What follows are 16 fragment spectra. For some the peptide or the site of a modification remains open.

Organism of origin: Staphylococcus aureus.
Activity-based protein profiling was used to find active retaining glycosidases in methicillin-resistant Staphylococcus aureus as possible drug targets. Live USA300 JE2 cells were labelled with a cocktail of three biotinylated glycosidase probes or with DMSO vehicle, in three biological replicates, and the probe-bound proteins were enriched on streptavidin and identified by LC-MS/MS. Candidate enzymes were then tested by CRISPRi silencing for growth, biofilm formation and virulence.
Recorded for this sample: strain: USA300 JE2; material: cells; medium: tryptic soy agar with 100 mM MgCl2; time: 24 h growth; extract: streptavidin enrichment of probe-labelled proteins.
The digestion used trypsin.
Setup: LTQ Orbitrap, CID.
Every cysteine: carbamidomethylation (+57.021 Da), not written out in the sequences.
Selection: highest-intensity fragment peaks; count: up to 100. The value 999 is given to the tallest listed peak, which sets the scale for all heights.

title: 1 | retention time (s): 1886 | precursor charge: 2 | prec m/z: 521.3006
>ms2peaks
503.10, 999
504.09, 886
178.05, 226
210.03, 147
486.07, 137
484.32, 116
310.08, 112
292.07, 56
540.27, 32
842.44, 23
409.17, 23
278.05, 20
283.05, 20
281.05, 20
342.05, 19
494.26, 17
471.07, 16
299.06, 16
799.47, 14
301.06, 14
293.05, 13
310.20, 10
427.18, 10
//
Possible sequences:
1. EIDSIPIVR | 0.90
Order not shown by the fragments: E1-I2, D3-I5, P6-R9
Peaks accounted for: 427.18: b4-18, 484.32: y4, 540.27: b5-18, 799.47: y7

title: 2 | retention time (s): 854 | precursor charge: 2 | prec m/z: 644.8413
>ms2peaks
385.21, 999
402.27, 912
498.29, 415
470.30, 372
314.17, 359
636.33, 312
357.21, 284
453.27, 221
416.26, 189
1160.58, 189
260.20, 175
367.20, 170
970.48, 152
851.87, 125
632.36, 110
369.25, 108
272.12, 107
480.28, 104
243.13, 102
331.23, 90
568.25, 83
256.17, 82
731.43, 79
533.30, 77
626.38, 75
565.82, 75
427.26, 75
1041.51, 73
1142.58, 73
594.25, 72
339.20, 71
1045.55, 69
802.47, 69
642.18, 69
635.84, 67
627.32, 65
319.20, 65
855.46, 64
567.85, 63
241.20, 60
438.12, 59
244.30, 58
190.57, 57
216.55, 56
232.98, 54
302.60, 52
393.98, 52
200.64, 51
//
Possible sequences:
1. KDENAVVVDATK | 0.99
Order not shown by the fragments: E3-N4
Peaks accounted for: 314.17: internal VVD, 319.20: y3, 357.21: y7-18(2+), 369.25: internal AVVV, 385.21: internal VVDA, 533.30: y5, 632.36: y6, 635.84: precursor-18(2+), 636.33: precursor-17(2+), 731.43: y7, 802.47: y8, 855.46: b8, 970.48: b9, 1041.51: b10, 1045.55: y10, 1142.58: b11, 1160.58: y11

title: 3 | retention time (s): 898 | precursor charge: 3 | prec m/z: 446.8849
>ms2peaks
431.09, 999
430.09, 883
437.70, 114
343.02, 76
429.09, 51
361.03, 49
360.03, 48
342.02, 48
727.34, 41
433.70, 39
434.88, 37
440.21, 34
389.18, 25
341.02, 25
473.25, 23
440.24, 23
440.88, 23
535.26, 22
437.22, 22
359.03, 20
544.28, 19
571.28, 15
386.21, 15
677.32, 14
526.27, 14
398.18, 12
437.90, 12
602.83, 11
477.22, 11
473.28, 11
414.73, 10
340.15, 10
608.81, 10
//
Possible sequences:
1. DHLDAGSVASPNR | 0.90
Order not shown by the fragments: D1-V8, P11-R13
Peaks accounted for: 386.21: y3, 389.18: b8-18(2+), 398.18: b8(2+), 433.70: b9(2+), 440.88: precursor-18(3+), 473.25: y4, 477.22: b10(2+), 526.27: y5-18, 544.28: y5

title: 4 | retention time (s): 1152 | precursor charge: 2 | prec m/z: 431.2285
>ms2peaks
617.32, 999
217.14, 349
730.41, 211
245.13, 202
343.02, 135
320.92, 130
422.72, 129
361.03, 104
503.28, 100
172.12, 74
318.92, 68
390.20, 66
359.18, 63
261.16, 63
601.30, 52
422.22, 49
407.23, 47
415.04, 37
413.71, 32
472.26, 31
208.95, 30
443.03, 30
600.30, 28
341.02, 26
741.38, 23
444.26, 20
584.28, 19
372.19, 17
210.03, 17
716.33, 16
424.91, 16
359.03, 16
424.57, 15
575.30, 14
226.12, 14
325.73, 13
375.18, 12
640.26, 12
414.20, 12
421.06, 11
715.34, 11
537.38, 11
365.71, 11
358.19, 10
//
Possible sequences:
1. MLNLENK | 0.65
2. MINLENK | 0.30
I/L variants: identical fragment masses.
Peaks accounted for (first sequence): 217.14: a2, 245.13: b2, 261.16: y2, 359.18: b3, 365.71: y6(2+), 372.19: y3-18, 390.20: y3, 422.22: precursor-18(2+), 422.72: precursor-17(2+), 444.26: a4, 472.26: b4, 503.28: y4, 584.28: b5-17, 600.30: y5-17, 601.30: b5, 617.32: y5, 715.34: b6, 730.41: y6

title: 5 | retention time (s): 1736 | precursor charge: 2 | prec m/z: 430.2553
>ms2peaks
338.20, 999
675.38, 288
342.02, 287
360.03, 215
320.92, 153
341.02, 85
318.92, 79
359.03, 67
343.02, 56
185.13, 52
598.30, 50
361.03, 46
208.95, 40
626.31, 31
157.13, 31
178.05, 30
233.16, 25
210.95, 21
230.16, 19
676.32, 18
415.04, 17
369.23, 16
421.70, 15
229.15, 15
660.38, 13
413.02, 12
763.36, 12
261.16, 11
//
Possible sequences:
1. ALPAVFGGK | 0.90
Order not shown by the fragments: A1-L2, P3-F6, G7-K9
Peaks accounted for: 157.13: a2, 185.13: b2, 261.16: y3, 338.20: y7(2+), 675.38: y7

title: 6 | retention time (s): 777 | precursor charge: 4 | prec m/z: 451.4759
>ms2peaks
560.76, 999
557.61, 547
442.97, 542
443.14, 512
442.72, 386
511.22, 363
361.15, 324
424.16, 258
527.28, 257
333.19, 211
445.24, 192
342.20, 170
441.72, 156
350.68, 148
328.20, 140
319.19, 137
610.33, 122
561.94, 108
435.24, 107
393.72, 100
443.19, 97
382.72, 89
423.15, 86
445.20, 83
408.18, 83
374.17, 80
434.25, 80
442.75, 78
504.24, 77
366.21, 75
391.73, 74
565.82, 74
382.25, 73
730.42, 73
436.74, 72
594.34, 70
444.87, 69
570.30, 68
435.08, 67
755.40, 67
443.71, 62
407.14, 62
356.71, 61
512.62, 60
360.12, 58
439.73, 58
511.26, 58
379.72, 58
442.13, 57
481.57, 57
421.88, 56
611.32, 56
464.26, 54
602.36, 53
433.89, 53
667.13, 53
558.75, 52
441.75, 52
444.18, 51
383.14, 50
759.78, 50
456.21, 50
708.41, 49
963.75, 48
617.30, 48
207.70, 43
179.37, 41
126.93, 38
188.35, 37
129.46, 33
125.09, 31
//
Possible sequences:
1. SRPQTIVMDQNDDKR | 0.60
Peaks accounted for: 333.19: b6-18(2+), 342.20: b6(2+), 374.17: y9(3+), 382.72: b7-18(2+), 391.73: b7(2+), 511.22: y8(2+), 560.76: y9(2+), 570.30: b5, 617.30: y10(2+)

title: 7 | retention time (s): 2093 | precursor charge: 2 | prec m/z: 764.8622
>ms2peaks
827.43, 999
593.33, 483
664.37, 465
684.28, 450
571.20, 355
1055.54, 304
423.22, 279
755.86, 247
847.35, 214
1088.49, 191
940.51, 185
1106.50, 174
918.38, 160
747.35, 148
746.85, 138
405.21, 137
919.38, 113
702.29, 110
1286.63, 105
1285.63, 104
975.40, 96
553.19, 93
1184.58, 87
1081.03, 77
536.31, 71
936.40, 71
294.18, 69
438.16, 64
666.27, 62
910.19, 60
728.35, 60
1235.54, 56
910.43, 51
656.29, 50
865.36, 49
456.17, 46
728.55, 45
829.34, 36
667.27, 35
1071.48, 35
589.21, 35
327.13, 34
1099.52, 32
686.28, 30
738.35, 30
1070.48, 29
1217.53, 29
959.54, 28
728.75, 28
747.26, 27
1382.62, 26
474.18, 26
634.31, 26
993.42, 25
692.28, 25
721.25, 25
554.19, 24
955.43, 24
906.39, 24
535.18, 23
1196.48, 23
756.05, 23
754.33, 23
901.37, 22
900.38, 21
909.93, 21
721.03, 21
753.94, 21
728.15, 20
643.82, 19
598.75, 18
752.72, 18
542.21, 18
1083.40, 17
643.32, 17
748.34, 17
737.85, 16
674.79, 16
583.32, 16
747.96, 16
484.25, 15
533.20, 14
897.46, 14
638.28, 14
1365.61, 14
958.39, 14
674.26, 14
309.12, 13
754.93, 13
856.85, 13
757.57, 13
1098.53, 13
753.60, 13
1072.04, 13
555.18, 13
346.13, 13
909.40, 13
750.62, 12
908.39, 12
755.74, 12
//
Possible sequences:
1. ENTEDIYAGIEFK | 0.99
Order not shown by the fragments: E1-N2
Peaks accounted for: 294.18: y2, 327.13: b3-18, 346.13: internal TED, 405.21: y3-18, 423.22: y3, 456.17: b4-18, 474.18: b4, 536.31: y4, 571.20: b5-18, 589.21: b5, 593.33: y5, 634.31: y11-18(2+), 643.32: y11(2+), 643.82: y11(2+)+i, 664.37: y6, 684.28: b6-18, 702.29: b6, 755.86: precursor-18(2+), 827.43: y7, 847.35: b7-18, 865.36: b7, 908.39: a8, 909.40: a8+i, 918.38: b8-18, 919.38: b8-17, 936.40: b8, 940.51: y8, 975.40: b9-18, 993.42: b9, 1055.54: y9, 1088.49: b10-18, 1106.50: b10, 1184.58: y10, 1217.53: b11-18, 1235.54: b11, 1285.63: y11, 1286.63: y11+i, 1382.62: b12

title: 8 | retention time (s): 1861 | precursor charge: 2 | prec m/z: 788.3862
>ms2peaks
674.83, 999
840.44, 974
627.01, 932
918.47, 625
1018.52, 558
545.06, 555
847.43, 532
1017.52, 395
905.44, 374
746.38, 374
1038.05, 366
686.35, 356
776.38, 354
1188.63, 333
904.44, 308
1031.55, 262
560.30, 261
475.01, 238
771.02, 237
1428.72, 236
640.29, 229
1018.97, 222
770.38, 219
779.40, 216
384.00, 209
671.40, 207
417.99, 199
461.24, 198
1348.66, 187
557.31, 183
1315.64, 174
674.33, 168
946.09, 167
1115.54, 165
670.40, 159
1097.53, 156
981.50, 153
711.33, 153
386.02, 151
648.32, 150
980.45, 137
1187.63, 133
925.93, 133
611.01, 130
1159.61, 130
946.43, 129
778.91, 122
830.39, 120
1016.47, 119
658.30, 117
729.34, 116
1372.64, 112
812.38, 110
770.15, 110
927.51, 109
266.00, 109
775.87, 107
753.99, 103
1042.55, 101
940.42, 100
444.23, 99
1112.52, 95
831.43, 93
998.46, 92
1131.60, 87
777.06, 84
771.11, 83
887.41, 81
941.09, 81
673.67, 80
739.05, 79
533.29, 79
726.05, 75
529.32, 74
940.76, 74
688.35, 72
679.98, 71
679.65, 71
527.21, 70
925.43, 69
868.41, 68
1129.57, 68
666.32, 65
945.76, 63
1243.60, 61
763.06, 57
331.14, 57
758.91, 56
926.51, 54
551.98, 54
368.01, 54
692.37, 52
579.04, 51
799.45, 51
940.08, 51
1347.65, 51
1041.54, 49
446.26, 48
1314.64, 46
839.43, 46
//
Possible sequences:
1. EASEQLATWVQEGK | 0.99
Order not shown by the fragments: E1-A2, S3-E4, G13-K14
Peaks accounted for: 461.24: y4, 527.21: b5-18, 560.30: y5, 640.29: b6-18, 658.30: b6, 688.35: y12(2+), 711.33: b7-18, 729.34: b7, 746.38: y6, 812.38: b8-18, 830.39: b8, 847.43: y7, 918.47: y8, 998.46: b9-18, 1016.47: b9, 1031.55: y9, 1097.53: b10-18, 1115.54: b10, 1159.61: y10, 1243.60: b11, 1372.64: b12, 1428.72: y13-18

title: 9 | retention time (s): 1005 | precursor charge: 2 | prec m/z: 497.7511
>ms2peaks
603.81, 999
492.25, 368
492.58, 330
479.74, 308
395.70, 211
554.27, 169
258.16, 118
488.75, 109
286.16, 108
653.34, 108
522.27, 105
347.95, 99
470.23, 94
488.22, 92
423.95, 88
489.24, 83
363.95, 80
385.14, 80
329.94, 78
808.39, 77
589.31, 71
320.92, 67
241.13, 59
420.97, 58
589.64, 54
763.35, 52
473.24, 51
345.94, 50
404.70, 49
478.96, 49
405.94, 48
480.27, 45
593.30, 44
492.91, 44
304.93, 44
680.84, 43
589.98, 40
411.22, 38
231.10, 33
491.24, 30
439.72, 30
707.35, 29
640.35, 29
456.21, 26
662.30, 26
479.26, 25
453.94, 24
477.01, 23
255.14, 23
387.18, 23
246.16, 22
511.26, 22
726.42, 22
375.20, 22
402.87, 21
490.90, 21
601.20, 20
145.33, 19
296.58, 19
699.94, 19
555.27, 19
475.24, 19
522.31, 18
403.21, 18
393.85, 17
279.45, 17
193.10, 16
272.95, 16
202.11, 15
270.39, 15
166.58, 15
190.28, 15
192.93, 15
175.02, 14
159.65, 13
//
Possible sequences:
1. VSTNAFEAR | 0.99
Order not shown by the fragments: V1-S2, A8-R9
Peaks accounted for: 246.16: y2, 375.20: y3, 395.70: y7-18(2+), 404.70: y7(2+), 456.21: b5-17, 473.24: b5, 488.75: precursor-18(2+), 489.24: precursor-17(2+), 522.27: y4, 593.30: y5, 707.35: y6, 808.39: y7

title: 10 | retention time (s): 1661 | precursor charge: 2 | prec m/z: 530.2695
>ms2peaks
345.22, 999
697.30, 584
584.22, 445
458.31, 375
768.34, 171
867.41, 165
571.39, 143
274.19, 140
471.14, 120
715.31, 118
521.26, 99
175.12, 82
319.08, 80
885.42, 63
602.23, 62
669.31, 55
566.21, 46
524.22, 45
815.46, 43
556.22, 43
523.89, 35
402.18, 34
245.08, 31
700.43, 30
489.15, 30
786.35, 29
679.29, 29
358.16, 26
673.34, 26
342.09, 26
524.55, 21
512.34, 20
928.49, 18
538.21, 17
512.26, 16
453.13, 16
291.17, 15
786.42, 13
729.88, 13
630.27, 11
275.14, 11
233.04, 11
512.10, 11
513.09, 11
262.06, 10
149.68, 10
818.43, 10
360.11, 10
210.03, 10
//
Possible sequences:
1. EDDELIAVR | 0.99
Order not shown by the fragments: E1-D2
Peaks accounted for: 175.12: y1, 245.08: b2, 274.19: y2, 342.09: b3-18, 345.22: y3, 358.16: internal DEL, 360.11: b3, 458.31: y4, 471.14: b4-18, 489.15: b4, 521.26: precursor-18(2+), 571.39: y5, 584.22: b5-18, 602.23: b5, 697.30: b6-18, 700.43: y6, 715.31: b6, 768.34: b7-18, 786.35: b7, 815.46: y7, 867.41: b8-18, 885.42: b8

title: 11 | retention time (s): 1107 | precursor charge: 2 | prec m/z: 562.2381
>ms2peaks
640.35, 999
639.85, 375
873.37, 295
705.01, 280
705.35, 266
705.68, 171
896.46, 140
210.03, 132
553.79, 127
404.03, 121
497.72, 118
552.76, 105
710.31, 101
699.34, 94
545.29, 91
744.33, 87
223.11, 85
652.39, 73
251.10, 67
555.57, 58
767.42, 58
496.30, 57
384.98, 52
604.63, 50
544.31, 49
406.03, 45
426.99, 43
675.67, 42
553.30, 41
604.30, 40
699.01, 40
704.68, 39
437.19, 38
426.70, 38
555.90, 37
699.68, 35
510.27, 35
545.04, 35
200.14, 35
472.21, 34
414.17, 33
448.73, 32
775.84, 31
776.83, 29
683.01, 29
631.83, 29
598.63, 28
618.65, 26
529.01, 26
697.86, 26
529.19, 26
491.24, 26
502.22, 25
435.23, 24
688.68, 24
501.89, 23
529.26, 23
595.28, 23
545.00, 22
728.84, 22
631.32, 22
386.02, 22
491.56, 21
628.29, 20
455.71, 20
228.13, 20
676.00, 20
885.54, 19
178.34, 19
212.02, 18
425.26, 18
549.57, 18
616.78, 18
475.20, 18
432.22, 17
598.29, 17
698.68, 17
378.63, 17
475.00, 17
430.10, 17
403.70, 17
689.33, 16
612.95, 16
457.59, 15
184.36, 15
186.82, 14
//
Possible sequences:
1. SYYDYEQR | 0.90
Order not shown by the fragments: S1-Y2, E6-R8
Peaks accounted for: 223.11: a2, 251.10: b2, 414.17: b3, 432.22: y3, 437.19: y6(2+), 529.19: b4, 595.28: y4, 710.31: y5, 873.37: y6

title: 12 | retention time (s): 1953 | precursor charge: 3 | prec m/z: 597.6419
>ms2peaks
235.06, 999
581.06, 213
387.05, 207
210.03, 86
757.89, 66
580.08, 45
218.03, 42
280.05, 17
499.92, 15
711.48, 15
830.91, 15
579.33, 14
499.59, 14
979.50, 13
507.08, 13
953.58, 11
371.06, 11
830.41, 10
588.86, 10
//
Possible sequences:
1. LYTSYGTYGFLHQIK | 0.60
Peaks accounted for: 757.89: y13(2+), 830.41: y14-18(2+), 830.91: y14-17(2+)

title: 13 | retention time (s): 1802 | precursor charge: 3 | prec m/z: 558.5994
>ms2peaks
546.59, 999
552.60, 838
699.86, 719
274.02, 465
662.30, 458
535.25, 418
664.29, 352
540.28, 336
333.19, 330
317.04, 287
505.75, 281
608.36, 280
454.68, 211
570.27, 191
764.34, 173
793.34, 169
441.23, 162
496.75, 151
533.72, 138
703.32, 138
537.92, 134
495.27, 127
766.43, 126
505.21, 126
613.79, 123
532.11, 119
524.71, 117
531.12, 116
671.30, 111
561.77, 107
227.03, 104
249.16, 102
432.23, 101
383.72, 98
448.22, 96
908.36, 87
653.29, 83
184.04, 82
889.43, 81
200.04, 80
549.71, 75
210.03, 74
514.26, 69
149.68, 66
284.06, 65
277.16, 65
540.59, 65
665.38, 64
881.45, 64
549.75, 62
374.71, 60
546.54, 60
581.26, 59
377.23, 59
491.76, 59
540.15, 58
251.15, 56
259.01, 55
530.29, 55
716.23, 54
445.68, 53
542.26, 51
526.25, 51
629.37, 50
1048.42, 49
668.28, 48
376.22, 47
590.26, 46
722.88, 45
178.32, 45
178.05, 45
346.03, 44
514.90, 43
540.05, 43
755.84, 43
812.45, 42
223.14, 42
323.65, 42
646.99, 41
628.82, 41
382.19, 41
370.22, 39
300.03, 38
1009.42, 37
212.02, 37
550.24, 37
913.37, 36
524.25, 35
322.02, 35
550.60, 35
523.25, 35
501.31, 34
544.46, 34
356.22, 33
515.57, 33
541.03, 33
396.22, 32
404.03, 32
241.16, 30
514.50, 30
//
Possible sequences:
1. IHMIIGTDEESDWK | 0.99
Order not shown by the fragments: I1-H2
Peaks accounted for: 251.15: b2, 323.65: y5-18(2+), 333.19: y2, 374.71: b7-18(2+), 382.19: b3, 383.72: b7(2+), 432.23: b8-18(2+), 441.23: b8(2+), 445.68: y7-18(2+), 448.22: y3, 454.68: y7(2+), 495.27: b4, 496.75: b9-18(2+), 505.21: y8(2+), 505.75: b9(2+), 524.71: y9-18(2+), 533.72: y9(2+), 535.25: y4, 552.60: precursor-18(3+), 570.27: b10(2+), 581.26: y10-18(2+), 590.26: y10(2+), 608.36: b5, 613.79: b11(2+), 662.30: b12-18(2+), 664.29: y5, 665.38: b6, 671.30: b12(2+), 703.32: y12-18(2+), 764.34: b13(2+), 766.43: b7, 793.34: y6, 881.45: b8, 908.36: y7, 1009.42: y8, 1048.42: y9-18

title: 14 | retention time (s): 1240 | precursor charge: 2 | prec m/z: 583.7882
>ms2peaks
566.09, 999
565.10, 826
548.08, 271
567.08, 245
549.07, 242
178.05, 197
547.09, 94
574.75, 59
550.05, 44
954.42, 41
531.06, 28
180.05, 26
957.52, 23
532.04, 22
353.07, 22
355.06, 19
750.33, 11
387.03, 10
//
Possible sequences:
1. VIGFSSNEADK | 0.60
Peaks accounted for: 750.33: y7, 954.42: y9

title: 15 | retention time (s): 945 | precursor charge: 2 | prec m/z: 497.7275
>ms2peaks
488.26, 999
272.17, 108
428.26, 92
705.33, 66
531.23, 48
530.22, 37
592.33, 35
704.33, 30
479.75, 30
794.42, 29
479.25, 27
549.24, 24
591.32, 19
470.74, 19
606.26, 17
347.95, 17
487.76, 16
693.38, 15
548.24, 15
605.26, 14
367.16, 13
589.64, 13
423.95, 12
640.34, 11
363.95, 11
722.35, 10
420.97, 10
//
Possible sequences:
1. LFEDDNNK | 0.60
Peaks accounted for: 605.26: y5

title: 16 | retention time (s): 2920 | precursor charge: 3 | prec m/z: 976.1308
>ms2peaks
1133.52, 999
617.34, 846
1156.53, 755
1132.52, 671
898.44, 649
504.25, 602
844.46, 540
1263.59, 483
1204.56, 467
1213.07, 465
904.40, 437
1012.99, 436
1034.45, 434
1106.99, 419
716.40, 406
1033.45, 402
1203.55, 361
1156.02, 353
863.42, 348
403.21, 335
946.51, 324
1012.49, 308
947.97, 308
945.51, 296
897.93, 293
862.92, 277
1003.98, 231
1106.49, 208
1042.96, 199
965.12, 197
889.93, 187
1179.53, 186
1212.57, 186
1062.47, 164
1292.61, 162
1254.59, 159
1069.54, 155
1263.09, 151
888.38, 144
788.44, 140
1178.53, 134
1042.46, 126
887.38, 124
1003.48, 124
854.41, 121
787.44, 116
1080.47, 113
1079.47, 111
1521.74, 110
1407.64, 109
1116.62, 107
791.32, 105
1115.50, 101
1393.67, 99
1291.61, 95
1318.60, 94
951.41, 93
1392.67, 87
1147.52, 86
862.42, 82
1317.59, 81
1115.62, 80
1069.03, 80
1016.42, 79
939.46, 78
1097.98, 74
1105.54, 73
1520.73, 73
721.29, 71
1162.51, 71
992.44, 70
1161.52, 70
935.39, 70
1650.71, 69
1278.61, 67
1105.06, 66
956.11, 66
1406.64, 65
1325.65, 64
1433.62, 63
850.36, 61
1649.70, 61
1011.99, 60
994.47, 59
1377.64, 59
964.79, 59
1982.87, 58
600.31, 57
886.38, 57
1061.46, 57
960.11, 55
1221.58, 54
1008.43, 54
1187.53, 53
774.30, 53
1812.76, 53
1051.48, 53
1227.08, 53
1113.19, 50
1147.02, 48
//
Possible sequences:
1. VNDFDEAIEVANDTDYGLTGAVITNNR | 0.99
Order not shown by the fragments: V1-A7, D13-Y16, G17-L18, N25-R27
Peaks accounted for: 403.21: y3, 504.25: y4, 600.31: y5-17, 617.34: y5, 716.40: y6, 774.30: b7-17, 787.44: y7, 791.32: b7, 844.46: y8, 862.42: y16(2+), 887.38: b8-17, 897.93: y17(2+), 904.40: b8, 945.51: y9, 946.51: y9+i, 1003.48: y19-17(2+), 1003.98: y19-17(2+)+i, 1011.99: y19(2+), 1016.42: b9-17, 1033.45: b9, 1034.45: b9+i, 1115.50: b10-17, 1115.62: y11, 1116.62: y11+i, 1132.52: b10, 1203.55: b11, 1204.56: b11+i, 1317.59: b12, 1318.60: b12+i